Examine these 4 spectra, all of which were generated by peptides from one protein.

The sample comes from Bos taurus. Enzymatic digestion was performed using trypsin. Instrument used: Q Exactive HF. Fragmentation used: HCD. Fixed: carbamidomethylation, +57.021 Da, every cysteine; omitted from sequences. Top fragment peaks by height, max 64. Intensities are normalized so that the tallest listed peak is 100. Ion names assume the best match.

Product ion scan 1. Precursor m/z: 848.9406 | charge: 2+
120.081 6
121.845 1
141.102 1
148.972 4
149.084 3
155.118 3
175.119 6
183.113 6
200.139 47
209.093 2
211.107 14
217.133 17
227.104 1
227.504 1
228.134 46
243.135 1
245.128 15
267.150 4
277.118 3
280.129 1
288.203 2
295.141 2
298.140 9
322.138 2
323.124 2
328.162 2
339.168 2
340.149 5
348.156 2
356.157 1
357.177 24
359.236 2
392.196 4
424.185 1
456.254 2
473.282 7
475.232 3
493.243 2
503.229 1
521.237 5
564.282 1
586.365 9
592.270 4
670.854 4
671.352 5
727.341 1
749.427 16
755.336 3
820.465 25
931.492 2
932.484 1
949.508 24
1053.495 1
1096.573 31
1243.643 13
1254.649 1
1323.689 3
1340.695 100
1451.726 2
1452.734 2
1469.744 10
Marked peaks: 175.119 is y1 +R, 288.203 is y2 +L, 359.236 is y3 +A, 473.282 is y4 +N, 586.365 is y5 +I, 749.427 is y6 +Y, 820.465 is y7 +A, 949.508 is y8 +E, 1096.573 is y9 +F, 1243.643 is y10 +F, 1340.695 is y11 +P, 670.854 is y11(2+), 1469.744 is y12 +E, 228.134 is b2 +NL, 357.177 is b3 +E, 456.254 is y4-NH3, 931.492 is y8-H2O, 932.484 is y8-NH3, 1451.726 is y12-H2O, 211.107 is b2-NH3, 339.168 is b3-H2O, 340.149 is b3-NH3, 200.139 is a2, 209.093 is internal-EP-H2O, 217.133 is internal-PF-CO, 227.104 is internal-EP, 243.135 is internal-LE, 245.128 is internal-PF, 267.150 is internal-FF-CO, 277.118 is internal-FE, 295.141 is internal-FF, 348.156 is internal-FEA, 392.196 is internal-PFF, 424.185 is internal-FFE, 521.237 is internal-EPFF, 755.336 is internal-PFFEAY, 120.081 is imm. F, 671.352 is y11(2+) isotope, 1452.734 is y12-H2O isotope
Peptide: NLEPFFEAYINALR (near certain, 99%)

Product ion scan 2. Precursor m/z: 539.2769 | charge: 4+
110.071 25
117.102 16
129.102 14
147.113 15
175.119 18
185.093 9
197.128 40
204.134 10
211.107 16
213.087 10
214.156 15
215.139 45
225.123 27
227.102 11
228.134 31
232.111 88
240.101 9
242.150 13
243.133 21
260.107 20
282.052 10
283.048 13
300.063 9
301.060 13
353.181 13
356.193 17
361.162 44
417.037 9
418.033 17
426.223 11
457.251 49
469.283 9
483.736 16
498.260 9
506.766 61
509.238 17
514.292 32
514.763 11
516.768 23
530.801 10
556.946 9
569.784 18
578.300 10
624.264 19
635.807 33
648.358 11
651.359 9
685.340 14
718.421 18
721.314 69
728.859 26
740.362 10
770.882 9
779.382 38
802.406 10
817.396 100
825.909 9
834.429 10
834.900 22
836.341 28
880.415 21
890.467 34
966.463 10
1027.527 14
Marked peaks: 147.113 is y1 +K, 718.421 is y6, 890.467 is y8 +GD, 1027.527 is y9 +H, 578.300 is y10(2+) +Q, 635.807 is y11(2+) +D, 685.340 is y12(2+) +V, 728.859 is y13(2+) +S, 779.382 is y14(2+) +T, 228.134 is b2 +VQ, 356.193 is b3 +Q, 129.102 is y1-H2O, 569.784 is y10-NH3(2+), 834.900 is y15-NH3(2+), 211.107 is b2-NH3, 110.071 is imm. H
Peptide: VQQLQTSVDQHGDSLRNTK (near certain, 99%)

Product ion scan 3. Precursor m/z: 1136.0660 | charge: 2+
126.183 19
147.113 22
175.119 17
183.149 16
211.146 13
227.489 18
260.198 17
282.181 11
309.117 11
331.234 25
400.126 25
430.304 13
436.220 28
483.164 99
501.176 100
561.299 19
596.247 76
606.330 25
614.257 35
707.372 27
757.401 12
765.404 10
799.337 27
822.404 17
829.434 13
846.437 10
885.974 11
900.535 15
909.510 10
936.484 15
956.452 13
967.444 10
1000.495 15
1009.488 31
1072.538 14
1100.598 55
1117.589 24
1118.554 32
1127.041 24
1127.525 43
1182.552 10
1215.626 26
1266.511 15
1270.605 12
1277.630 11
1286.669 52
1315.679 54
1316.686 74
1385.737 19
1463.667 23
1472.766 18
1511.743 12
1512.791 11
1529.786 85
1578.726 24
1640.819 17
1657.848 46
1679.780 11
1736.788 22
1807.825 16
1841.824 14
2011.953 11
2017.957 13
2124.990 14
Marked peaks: 147.113 is y1 +K, 260.198 is y2 +L, 331.234 is y3 +A, 430.304 is y4 +V, 900.535 is y8, 1100.598 is y10 +AE, 1215.626 is y11 +D, 1286.669 is y12 +A, 1385.737 is y13 +V, 1472.766 is y14 +S, 1529.786 is y15 +G, 765.404 is y15(2+), 1657.848 is y16 +Q, 829.434 is y16(2+), 885.974 is y17(2+) +L, 936.484 is y18(2+) +T, 400.126 is b3 +[Gln->pyro-Glu]-QCQ, 501.176 is b4 +T, 614.257 is b5 +L, 799.337 is b7 +QG, 1841.824 is b17, 2011.953 is b19 +VA, 2124.990 is b20 +L, 1512.791 is y15-NH3, 1640.819 is y16-NH3, 483.164 is b4-H2O, 596.247 is b5-H2O, 967.444 is b9-H2O, 1127.041 is parent-H2O(2+), 1127.525 is parent-NH3(2+)
Peptide: [Gln->pyro-Glu]-QCQTLQGSVADAEQRGEVALK (very likely, 90%)

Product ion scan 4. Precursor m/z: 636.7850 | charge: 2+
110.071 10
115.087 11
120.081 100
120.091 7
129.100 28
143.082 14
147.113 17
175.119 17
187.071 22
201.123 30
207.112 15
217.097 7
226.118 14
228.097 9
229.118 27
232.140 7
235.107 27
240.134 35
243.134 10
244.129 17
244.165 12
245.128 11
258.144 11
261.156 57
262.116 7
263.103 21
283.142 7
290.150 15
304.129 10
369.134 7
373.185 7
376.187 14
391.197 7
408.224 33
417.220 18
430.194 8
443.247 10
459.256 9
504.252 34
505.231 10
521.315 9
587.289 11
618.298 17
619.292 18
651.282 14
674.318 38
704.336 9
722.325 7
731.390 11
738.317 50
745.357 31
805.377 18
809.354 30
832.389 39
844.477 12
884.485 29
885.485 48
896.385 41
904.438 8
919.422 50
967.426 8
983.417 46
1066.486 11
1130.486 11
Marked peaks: 175.119 is y1 +R, 232.140 is y2 +G, 417.220 is y5 +GGA, 504.252 is y6 +S, 651.282 is y7 +M[Oxidation], 738.317 is y8 +S, 809.354 is y9 +A, 896.385 is y10 +S, 983.417 is y11 +S, 1130.486 is y12 +F, 143.082 is b2 +AA, 290.150 is b3 +F, 587.289 is y7-CH4SO, 674.318 is y8-CH4SO, 745.357 is y9-CH4SO, 832.389 is y10-CH4SO, 919.422 is y11-CH4SO, 1066.486 is y12-CH4SO, 115.087 is a2, 120.081 is imm. F
Peptide: AAFSSASM[Oxidation]SGGAGR (near certain, 99%)

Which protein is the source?
KRT4 protein (KRT4, A4IFP2).

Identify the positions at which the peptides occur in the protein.
AAFSSASMSGGAGR (28-41), NLEPFFEAYINALR (193-206), VQQLQTSVDQHGDSLRNTK (344-362), QCQTLQGSVADAEQRGEVALK (385-405).

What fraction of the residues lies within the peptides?
12% (68 of 549 residues).